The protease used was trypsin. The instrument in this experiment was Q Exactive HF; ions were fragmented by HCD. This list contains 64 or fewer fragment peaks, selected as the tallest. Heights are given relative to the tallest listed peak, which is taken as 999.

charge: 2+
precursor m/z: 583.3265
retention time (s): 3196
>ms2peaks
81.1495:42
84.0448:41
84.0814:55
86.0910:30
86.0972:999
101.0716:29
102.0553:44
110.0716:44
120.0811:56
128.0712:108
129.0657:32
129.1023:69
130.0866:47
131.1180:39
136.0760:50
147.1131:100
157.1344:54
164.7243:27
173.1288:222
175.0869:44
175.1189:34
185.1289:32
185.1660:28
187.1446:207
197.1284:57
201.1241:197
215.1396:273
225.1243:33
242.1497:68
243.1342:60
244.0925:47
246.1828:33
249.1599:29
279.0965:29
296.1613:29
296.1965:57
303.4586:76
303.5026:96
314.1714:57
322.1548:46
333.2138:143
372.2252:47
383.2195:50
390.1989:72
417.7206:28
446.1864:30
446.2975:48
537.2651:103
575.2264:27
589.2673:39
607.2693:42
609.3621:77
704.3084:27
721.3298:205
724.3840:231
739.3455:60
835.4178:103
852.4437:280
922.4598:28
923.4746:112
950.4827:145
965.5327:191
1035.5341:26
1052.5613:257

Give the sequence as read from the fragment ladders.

The neutral mass of the precursor (m/z 583.3265, 2+) is 1164.638 Da.

Starting from water plus a proton (19.018), the y series reads from the C-terminus:
y1 147.1131: +128.0953 = K
y2 246.1828: +99.0697 = V
y3 333.2138: +87.0310 = S
y4 446.2975: +113.0837 = L/I
y5 609.3621: +163.0646 = Y
y6 724.3840: +115.0219 = D
y7 852.4437: +128.0597 = Q
y8 965.5327: +113.0890 = L/I
y9 1052.5613: +87.0286 = S
From the end of the y ladder to the whole peptide (MH+): 113.08 = L/I

Matched to ISLQDYISVK, 1164.639 Da calc. Note that the steps do not separate L from I.

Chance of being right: 99%
Peak identities: 84.0448 -> imm. Q-NH3 | 84.0814 -> imm. K-NH3 | 86.0972 -> imm. L/I | 101.0716 -> imm. Q | 129.1023 -> y1-H2O+ | 130.0866 -> y1-NH3+ | 136.0760 -> imm. Y | 147.1131 -> y1+ | 173.1288 -> a2+ | 201.1241 -> b2+ | 242.1497 -> int(LQ) | 244.0925 -> int(QD) | 246.1828 -> y2+ | 279.0965 -> int(DY) | 296.1965 -> b3-H2O+ | 333.2138 -> y3+ | 417.7206 -> y7-H2O++ | 446.2975 -> y4+ | 609.3621 -> y5+ | 724.3840 -> y6+ | 835.4178 -> y7-NH3+ | 852.4437 -> y7+ | 965.5327 -> y8+ | 1035.5341 -> y9-NH3+ | 1052.5613 -> y9+